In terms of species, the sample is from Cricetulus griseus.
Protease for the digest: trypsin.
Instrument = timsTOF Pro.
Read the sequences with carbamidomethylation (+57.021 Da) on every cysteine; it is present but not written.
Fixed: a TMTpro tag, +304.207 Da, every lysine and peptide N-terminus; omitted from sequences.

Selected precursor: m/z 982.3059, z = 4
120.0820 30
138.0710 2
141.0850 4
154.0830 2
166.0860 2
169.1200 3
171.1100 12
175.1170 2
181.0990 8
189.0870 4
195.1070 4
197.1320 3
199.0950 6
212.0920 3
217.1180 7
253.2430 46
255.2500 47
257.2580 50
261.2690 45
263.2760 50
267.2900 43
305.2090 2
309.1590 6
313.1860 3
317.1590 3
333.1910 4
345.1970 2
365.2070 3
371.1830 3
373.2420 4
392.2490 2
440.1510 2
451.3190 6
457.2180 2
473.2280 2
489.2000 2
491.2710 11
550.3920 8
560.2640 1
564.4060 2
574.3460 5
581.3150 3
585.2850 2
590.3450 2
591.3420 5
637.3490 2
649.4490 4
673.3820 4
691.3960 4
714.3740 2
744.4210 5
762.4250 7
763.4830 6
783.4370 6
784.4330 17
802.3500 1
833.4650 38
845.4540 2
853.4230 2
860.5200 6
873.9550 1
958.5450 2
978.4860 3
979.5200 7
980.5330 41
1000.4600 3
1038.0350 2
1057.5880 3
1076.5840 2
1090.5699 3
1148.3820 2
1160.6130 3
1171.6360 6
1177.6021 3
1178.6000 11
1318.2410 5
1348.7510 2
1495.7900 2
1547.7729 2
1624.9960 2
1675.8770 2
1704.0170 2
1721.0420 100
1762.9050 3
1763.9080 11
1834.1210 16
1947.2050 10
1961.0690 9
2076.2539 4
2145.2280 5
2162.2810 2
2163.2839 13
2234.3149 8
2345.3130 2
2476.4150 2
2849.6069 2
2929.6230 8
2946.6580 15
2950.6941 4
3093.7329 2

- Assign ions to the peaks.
  451.3190 y1 +K, 550.3920 y2 +V, 649.4490 y3 +V, 1721.0420 y10, 574.3460 y10+++, 1834.1210 y11 +I, 1947.2050 y12 +L, 2076.2539 y13 +E, 2163.2839 y14 +S, 2234.3149 y15 +A, 1318.2410 y19++, 2849.6069 y21 +TL, 2946.6580 y22 +P, 3093.7329 y23 +F, 491.2710 b2 +AD, 590.3450 b3 +V, 691.3960 b4 +T, 762.4250 b5 +A, 833.4650 b6 +A, 980.5330 b7 +F, 1348.7510 b11, 1763.9080 b15, 1704.0170 y10-NH3, 2929.6230 y22-NH3, 673.3820 b4-H2O, 744.4210 b5-H2O, 1160.6130 b9-H2O, 313.1860 int(NVV), 585.2850 int(PTLGTD), 958.5450 int(PGKEEL), 120.0820 imm F

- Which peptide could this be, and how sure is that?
  ADVTAAFPTLGTDQASELIPGKEELNVVK 99%

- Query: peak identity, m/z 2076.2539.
  m/z 2076.2539 is identified as y13, representing the last 13 residues (ELIPGKEELNVVK), charge 1+.

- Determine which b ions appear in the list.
  b2, b3, b4, b5, b6, b7, b11 and b15.